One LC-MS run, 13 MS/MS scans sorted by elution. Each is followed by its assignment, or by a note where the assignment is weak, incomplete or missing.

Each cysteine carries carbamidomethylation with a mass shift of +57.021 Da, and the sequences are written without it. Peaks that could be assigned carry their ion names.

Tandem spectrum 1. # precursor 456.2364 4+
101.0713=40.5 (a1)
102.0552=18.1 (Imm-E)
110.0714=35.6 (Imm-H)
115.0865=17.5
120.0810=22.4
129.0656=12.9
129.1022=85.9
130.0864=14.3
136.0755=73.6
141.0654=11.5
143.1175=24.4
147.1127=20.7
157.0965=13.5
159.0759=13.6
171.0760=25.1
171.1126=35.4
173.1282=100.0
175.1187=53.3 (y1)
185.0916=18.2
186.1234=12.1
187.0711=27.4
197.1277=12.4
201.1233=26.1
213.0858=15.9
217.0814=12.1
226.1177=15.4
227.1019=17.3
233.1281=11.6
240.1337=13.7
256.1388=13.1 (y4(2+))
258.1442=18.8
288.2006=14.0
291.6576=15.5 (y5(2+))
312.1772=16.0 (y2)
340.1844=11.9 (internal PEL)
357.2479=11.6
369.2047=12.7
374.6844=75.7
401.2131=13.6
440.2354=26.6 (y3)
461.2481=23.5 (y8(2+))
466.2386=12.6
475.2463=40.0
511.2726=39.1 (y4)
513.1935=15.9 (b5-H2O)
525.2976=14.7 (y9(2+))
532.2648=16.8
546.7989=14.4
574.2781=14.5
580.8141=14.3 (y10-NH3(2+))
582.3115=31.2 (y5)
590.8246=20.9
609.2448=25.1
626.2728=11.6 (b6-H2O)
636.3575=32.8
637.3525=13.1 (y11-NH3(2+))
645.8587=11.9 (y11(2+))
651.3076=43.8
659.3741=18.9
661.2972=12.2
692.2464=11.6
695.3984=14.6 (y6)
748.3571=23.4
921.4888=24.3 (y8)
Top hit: QSGEELQKPELAAQHR as its M+1 isotope (very strong)

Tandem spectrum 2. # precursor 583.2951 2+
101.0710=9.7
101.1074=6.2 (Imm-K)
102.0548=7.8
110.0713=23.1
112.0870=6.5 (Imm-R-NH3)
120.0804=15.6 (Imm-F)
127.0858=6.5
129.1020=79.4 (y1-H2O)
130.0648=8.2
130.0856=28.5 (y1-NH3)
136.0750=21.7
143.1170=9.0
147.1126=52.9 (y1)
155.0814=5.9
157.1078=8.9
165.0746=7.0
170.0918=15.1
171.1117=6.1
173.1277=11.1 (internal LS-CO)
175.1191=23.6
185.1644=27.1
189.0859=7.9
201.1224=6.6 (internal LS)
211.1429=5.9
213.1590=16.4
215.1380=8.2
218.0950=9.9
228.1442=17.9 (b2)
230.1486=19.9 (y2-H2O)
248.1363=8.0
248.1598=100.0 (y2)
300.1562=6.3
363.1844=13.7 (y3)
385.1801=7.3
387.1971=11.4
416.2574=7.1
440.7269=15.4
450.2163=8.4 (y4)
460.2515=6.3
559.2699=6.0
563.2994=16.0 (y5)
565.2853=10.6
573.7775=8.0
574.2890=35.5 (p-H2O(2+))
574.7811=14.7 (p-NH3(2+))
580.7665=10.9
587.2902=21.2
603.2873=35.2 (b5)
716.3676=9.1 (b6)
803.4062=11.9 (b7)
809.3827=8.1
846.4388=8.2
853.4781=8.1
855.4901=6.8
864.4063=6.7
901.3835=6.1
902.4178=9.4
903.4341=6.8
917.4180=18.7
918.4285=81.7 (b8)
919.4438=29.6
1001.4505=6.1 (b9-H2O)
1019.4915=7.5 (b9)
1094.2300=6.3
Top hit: RAP(+15.99)FDLSDTK (moderate)

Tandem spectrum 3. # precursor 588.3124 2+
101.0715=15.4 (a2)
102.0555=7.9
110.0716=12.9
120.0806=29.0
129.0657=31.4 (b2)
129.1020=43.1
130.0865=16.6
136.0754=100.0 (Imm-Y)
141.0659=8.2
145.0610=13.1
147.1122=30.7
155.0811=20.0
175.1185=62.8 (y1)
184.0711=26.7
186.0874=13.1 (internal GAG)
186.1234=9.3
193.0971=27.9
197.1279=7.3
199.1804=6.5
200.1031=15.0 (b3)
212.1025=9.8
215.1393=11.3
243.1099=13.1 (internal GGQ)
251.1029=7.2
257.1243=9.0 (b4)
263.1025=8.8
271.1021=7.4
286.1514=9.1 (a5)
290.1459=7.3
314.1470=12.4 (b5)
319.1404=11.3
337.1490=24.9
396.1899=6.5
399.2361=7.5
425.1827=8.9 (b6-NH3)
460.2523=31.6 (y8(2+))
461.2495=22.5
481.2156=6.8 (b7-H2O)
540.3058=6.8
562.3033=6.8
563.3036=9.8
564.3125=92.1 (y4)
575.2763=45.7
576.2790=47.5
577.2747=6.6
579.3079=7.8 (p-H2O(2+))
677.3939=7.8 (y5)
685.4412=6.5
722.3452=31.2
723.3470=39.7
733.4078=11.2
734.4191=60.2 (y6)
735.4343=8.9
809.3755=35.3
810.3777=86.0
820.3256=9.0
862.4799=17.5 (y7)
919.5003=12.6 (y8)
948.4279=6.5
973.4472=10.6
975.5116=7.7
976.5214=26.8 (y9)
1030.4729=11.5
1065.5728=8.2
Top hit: AGAGGQGLP(+15.99)LYR (moderate)

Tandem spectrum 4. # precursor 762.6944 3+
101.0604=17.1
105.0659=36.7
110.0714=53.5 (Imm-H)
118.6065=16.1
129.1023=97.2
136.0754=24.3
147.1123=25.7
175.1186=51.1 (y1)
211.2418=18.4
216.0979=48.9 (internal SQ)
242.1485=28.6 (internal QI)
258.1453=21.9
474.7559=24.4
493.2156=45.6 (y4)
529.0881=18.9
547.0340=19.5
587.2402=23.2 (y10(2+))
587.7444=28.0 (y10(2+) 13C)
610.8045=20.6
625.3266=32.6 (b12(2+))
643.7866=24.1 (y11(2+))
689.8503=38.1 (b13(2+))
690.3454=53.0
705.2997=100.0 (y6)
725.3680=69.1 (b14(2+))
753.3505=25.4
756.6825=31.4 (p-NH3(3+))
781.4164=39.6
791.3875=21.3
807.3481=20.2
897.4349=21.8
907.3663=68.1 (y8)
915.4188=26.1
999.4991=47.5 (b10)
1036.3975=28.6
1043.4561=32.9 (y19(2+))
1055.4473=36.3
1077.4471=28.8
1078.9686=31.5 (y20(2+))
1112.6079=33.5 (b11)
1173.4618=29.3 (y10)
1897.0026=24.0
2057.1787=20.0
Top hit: KAGEESQIGVIHEAMPDGTCR as its M+1 isotope (very strong)

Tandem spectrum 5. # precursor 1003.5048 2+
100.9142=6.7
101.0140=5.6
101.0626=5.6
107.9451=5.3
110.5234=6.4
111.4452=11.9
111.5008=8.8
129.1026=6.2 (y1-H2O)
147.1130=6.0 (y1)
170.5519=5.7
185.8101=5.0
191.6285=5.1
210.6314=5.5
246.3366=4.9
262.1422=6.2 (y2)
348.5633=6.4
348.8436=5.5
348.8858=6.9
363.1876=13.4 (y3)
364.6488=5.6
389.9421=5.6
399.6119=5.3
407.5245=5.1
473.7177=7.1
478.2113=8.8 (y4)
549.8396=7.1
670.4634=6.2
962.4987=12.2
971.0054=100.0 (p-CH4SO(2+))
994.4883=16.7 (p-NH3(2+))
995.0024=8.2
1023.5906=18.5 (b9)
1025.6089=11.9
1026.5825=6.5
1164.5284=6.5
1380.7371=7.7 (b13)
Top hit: RIENANILVANTAM(+15.99)DTDK as its M+1 isotope (strong)

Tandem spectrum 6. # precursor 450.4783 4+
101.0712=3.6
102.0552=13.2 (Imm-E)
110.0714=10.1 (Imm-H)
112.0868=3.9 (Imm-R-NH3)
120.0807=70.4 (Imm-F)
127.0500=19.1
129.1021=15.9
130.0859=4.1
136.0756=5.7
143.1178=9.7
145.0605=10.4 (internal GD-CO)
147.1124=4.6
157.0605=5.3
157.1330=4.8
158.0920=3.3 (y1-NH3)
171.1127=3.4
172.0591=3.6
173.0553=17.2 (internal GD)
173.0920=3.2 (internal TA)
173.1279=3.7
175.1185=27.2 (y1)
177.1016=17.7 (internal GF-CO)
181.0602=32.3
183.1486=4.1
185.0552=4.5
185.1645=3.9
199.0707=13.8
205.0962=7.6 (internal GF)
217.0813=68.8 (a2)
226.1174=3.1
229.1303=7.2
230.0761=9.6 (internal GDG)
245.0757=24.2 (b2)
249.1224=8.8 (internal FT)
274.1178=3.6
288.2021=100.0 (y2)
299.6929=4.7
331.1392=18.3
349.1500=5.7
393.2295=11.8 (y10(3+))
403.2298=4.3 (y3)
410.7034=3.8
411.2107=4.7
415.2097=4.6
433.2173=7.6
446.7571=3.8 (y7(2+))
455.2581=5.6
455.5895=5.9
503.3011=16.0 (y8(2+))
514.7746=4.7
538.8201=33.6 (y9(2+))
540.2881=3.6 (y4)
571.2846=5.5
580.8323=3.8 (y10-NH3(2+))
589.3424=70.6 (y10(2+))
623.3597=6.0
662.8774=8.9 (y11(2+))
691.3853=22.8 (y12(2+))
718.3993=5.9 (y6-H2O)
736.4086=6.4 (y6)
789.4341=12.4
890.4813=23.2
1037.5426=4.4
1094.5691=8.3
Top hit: DEGDGFTAIRPVHDIR as its M+1 isotope (very strong)

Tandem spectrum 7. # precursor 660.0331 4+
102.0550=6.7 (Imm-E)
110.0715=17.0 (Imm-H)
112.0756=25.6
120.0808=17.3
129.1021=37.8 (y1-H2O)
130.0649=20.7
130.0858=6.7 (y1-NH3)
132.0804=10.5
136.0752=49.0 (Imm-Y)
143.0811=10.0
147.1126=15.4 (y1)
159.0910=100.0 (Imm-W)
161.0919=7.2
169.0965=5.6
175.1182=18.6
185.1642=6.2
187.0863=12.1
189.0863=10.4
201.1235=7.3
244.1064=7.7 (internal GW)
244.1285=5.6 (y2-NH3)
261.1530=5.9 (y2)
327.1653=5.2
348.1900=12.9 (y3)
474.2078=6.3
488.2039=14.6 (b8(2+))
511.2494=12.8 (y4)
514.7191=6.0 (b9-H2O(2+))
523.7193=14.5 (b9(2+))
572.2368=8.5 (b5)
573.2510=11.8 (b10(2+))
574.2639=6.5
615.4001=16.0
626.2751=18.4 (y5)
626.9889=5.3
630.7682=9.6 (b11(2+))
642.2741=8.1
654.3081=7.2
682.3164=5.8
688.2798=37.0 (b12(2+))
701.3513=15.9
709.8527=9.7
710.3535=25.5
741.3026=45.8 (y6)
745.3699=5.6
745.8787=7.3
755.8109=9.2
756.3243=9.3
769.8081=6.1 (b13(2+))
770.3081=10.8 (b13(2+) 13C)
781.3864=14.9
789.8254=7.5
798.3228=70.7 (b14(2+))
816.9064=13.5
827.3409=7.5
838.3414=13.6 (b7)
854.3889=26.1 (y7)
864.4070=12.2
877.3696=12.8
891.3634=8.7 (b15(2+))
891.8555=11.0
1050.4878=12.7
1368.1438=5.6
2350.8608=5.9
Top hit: GNERDEHHAVDDYGWLDDYSNK as its M+2 isotope (very strong)

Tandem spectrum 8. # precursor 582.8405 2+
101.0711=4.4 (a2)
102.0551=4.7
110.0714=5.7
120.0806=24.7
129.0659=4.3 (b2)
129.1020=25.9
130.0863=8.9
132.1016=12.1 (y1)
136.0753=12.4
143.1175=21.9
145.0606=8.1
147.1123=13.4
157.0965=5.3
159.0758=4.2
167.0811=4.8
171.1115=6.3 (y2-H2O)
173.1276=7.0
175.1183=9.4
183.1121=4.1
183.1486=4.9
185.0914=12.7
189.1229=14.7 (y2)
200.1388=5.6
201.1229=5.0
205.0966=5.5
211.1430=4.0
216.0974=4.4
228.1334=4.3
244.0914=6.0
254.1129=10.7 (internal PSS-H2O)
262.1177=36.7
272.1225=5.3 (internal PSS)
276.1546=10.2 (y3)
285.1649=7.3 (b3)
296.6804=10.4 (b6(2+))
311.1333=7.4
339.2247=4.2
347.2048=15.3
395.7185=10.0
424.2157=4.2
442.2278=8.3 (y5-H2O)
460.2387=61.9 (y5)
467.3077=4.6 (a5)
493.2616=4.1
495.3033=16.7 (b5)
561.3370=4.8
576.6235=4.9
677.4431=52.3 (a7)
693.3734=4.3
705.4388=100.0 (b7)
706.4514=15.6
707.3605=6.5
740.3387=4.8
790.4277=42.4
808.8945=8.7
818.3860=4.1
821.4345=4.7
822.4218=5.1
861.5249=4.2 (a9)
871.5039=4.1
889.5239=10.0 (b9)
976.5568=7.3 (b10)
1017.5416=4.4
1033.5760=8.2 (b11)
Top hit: AGRPIPIPSSGL (very strong)

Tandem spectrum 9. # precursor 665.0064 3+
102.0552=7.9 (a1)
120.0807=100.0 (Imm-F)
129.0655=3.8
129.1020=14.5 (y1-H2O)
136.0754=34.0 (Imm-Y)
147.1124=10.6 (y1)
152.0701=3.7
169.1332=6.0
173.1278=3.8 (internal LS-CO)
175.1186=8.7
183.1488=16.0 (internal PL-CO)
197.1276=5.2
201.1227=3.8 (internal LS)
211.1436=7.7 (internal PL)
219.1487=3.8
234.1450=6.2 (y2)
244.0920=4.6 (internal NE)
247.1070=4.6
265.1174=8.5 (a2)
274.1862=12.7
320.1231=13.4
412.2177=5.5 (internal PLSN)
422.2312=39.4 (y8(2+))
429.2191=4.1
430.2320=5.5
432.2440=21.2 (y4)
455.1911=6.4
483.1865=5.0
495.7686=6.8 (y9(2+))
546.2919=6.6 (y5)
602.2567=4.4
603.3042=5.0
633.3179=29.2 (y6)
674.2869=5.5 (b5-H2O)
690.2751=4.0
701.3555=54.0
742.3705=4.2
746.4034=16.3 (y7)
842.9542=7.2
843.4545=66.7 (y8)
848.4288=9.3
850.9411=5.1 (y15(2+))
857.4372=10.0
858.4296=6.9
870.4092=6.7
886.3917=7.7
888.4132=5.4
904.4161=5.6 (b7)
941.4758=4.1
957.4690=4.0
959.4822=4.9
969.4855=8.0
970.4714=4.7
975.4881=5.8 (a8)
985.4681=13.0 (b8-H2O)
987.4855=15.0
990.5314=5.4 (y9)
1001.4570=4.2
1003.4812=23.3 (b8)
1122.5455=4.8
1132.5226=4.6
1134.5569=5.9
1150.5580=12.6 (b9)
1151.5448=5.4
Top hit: EYNERP(+15.99)VVFPLSNPTSK (moderate)

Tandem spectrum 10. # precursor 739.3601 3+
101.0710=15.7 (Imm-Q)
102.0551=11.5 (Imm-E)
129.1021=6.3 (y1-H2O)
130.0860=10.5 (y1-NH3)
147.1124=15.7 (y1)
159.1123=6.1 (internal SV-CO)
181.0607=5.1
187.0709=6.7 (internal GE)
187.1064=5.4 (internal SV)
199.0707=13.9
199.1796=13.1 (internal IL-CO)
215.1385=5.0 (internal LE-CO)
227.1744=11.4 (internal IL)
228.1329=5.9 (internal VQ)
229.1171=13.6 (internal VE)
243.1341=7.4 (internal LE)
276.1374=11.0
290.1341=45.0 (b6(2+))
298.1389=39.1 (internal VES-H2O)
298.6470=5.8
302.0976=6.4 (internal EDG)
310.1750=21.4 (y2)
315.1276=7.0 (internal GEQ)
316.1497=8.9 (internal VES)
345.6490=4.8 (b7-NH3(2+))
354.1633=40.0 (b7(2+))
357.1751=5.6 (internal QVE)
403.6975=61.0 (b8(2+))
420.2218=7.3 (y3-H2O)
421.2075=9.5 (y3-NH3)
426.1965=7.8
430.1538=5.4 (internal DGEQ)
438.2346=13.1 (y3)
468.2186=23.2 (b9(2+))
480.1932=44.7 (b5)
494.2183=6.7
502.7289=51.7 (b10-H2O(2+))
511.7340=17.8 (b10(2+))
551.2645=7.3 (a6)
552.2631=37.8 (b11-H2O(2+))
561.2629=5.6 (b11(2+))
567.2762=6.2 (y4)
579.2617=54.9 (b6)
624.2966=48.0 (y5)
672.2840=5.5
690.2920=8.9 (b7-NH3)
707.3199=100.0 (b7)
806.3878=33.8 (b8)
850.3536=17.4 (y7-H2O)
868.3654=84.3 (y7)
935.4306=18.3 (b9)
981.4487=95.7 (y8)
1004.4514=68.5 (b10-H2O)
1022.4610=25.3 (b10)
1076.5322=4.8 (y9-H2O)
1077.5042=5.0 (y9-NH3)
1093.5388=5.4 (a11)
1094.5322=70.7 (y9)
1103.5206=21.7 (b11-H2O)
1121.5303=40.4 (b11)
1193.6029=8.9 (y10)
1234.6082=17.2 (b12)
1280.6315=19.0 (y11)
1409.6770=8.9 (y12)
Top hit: HGGNNVQVESVILEDGEQYK as its M+1 isotope (very strong)

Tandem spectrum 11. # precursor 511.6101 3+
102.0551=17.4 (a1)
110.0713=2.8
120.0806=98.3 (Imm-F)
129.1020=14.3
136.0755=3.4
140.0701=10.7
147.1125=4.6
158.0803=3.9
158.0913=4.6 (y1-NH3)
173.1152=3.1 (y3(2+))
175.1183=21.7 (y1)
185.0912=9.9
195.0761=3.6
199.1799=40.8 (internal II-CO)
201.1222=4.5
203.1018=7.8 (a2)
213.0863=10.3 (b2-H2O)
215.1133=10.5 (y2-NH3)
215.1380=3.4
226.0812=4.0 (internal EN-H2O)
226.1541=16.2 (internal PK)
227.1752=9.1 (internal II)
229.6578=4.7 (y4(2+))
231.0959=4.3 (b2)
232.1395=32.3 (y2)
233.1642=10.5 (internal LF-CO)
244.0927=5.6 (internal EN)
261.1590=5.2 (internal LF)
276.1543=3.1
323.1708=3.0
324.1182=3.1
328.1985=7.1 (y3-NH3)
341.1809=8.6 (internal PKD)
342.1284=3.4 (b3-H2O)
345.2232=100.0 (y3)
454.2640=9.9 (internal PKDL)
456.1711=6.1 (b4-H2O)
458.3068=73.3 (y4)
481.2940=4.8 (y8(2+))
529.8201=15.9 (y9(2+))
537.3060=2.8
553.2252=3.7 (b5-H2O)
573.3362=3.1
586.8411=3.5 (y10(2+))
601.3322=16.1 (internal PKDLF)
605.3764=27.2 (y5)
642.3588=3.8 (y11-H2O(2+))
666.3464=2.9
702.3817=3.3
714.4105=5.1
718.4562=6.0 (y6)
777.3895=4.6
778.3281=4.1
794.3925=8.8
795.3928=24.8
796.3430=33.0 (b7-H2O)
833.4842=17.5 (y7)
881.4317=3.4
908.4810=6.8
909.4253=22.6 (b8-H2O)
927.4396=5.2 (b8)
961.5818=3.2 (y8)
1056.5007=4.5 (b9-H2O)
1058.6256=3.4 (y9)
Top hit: ETENPKDLFIIGR as its M+1 isotope (very strong)

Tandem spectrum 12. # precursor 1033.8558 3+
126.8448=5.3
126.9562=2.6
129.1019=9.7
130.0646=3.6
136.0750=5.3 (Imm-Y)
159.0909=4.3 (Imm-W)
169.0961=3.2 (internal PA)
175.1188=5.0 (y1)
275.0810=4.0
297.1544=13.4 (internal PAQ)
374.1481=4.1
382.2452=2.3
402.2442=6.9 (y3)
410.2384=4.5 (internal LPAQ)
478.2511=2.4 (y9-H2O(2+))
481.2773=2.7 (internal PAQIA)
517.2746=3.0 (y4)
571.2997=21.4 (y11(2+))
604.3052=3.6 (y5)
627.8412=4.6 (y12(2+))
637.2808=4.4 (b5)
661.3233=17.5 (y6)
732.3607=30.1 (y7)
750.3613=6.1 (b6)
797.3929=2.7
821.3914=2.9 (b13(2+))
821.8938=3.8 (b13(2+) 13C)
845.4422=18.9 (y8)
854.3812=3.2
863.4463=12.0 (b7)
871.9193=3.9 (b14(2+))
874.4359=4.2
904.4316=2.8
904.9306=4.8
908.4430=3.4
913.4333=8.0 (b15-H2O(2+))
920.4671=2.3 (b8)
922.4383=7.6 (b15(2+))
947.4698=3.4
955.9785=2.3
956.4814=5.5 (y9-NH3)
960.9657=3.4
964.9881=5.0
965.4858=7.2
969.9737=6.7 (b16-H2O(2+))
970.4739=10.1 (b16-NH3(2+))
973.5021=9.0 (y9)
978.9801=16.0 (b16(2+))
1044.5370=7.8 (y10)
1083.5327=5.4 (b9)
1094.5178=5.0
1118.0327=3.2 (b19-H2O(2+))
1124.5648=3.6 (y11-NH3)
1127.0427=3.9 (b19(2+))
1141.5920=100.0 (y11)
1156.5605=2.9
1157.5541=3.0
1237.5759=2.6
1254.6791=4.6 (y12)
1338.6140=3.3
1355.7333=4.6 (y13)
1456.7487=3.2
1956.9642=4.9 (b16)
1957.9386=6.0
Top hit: YSKEELLGYKDEWTTLPAQIAGSDVQR as its M+2 isotope (very strong)

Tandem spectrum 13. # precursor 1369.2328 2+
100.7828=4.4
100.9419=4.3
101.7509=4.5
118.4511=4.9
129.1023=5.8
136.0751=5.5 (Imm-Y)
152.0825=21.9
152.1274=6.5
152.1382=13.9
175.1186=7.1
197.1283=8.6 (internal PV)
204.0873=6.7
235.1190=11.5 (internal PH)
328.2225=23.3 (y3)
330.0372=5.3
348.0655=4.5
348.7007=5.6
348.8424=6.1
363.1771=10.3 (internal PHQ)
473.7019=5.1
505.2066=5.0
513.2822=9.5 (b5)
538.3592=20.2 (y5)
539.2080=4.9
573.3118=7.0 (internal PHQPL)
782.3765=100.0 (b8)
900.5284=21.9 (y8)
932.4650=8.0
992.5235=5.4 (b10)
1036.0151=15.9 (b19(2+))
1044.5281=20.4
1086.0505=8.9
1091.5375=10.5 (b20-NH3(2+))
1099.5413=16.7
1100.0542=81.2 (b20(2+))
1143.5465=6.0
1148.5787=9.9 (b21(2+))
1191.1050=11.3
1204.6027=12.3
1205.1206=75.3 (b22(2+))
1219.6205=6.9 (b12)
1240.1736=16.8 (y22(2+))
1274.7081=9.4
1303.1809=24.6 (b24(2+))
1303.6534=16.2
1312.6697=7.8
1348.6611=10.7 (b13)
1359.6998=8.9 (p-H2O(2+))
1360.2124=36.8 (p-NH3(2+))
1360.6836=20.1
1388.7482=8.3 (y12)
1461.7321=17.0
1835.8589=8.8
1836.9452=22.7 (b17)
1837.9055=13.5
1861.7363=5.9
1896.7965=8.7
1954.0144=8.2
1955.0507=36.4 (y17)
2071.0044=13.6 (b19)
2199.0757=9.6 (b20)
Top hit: GAEVRPGDPIQVELPN(+0.98)YPHQPLPVL as its M+1 isotope (strong)

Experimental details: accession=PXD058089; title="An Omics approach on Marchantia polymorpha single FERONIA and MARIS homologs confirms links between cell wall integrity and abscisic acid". Derived from Marchantia polymorpha. Thalli with rhizoids ground, urea/DTT extraction, chloroform-methanol precipitation, trypsin digest; pooled library SCX StageTip fractionation; EASY-nLC 1200 C18 nanoLC, Q Exactive Plus, data-dependent Top15 HCD. The sample was digested using trypsin. For these measurements the instrument was Q Exactive Plus and fragmentation was done by HCD.